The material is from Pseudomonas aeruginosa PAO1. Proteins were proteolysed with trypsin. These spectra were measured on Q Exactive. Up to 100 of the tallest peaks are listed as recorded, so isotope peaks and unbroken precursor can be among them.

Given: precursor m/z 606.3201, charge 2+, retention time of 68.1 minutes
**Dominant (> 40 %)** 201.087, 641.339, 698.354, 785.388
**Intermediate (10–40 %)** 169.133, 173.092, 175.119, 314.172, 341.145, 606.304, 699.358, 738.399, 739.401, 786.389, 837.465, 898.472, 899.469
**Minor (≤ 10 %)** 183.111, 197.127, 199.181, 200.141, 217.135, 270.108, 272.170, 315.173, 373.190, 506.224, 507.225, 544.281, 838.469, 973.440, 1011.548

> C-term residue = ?
Arginine (R)

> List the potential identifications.
AELLSGPPGSQR (high)

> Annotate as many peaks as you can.
785.388 y8, 201.087 b2, 641.339 y6, 698.354 y7, 314.172 b3, 786.389 y8 isotope, 898.472 y9, 173.092 a2, 699.358 y7 isotope, 175.119 y1, 899.469 y9 isotope, 1011.548 y10, 315.173 b3 isotope, 544.281 y5

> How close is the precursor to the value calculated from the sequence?
Calc. m/z 606.3226, error -4.1 ppm.